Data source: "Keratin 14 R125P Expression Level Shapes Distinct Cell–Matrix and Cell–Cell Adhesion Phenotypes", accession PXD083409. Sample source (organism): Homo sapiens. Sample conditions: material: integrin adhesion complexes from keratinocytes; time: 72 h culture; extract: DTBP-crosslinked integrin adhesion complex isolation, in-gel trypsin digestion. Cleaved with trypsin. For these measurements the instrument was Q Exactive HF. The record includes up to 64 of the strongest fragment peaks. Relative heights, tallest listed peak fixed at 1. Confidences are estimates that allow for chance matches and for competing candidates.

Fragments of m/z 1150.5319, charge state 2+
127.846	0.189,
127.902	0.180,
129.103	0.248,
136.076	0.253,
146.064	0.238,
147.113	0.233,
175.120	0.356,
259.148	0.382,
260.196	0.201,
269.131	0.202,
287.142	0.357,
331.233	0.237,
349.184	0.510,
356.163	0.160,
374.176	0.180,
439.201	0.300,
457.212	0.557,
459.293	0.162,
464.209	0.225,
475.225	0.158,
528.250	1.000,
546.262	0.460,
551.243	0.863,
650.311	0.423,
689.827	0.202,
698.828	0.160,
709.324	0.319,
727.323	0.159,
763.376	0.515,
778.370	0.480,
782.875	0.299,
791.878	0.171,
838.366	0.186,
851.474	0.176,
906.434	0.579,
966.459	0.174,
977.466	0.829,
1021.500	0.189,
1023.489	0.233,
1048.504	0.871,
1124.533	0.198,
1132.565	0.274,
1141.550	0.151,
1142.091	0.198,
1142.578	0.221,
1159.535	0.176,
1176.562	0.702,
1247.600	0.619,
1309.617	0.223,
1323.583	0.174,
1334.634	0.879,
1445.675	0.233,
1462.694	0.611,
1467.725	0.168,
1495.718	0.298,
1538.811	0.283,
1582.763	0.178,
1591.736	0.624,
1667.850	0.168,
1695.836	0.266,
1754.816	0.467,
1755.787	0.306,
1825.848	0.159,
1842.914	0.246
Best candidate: [+26.0157]-M[+15.9949]LSTAYEQSAQAAQQVSDSSR
Chance of being right: 85%
Could also be: other [15%]
Precursor error: +4.6 ppm | Intensity explained: 64% | From protein: Laminin subunit beta-3 (LAMB3, Q13751) | Protein positions: 717-737 | Species: Homo sapiens | Residues whose order the peaks leave open: M1-L2
Fragment ions:
  175.120 y1
  349.184 y3
  464.209 y4
  551.243 y5
  650.311 y6
  778.370 y7
  906.434 y8
  977.466 y9
  1048.504 y10
  1176.562 y11
  1247.600 y12
  1334.634 y13
  1462.694 y14
  1591.736 y15
  1825.848 y17
  287.142 b2
  374.176 b3
  475.225 b4
  546.262 b5
  709.324 b6
  838.366 b7
  1323.583 b12
  1159.535 y11-NH3
  1445.675 y14-NH3
  269.131 b2-H2O
  356.163 b3-H2O
  457.212 b4-H2O
  528.250 b5-H2O
  146.064 a1
  259.148 a2
  136.076 imm. Y